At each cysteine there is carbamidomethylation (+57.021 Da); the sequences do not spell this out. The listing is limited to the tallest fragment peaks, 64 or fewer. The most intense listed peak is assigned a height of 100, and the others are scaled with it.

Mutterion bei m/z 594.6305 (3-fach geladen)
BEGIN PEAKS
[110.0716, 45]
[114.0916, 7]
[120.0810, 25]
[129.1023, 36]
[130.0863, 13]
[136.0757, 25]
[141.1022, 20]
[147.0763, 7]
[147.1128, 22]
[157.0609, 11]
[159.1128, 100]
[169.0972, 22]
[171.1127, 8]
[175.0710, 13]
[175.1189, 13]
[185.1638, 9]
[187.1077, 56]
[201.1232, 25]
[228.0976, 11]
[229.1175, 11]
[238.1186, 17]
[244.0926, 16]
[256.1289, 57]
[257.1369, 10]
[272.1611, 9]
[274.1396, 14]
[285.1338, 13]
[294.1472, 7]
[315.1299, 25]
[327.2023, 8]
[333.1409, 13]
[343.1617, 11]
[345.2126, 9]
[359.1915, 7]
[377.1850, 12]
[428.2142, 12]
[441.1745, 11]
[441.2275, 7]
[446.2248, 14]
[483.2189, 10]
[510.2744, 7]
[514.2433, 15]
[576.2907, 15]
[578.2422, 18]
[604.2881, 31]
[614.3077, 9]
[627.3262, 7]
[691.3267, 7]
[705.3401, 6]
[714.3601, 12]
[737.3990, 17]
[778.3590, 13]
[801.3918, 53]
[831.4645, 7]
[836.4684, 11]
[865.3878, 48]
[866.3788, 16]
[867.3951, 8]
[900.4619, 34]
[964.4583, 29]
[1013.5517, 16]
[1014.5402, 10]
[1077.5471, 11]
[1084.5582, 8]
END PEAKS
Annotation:
159.1128: a2
256.1289: b3-H2O
187.1077: b2
801.3918: y7-CH4SO
865.3878: y7
110.0716: immonium H
129.1023: y1-H2O
900.4619: y8-CH4SO
964.4583: y8
201.1232: SL internal
169.0972: b2-H2O
147.1128: y1
578.2422: y4
514.2433: y4-CH4SO
274.1396: b3
333.1409: SSSA internal
778.3590: y6
130.0863: y1-NH3
175.0710: SS internal
377.1850: y3-CH4SO
714.3601: y6-CH4SO
157.0609: SS-H2O internal
1077.5471: y9
272.1611: SAL internal
147.0763: SS-CO internal
359.1915: SSAL internal
627.3262: y5-CH4SO
691.3267: y5
294.1472: y2
705.3401: b8
Suggested sequence: VSSVSSSALVSSLHM[+15.9949]M[+15.9949]K
Est. probability: 99%
Modifications: oxidation on M15 and oxidation on M16; Chemical formula: C73H128N20O27S2; Calculated monoisotopic mass: 1780.8699 Da; Share of listed intensity explained: 62%; Backbone bonds with an ion: 10 of 16; Neutral mass: 1780.870 Da; Order not fixed by the main ion series: V1-S2, V4-A8, H14-M15

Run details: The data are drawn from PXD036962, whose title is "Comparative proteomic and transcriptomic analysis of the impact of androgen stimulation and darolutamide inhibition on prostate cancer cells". Taxonomy: Homo sapiens. Experimental condition: strain: VCaP; material: prostate cancer cell line. The enzyme used for digestion was trypsin. The mass spectrometer used was Q Exactive Plus, with HCD as the fragmentation method.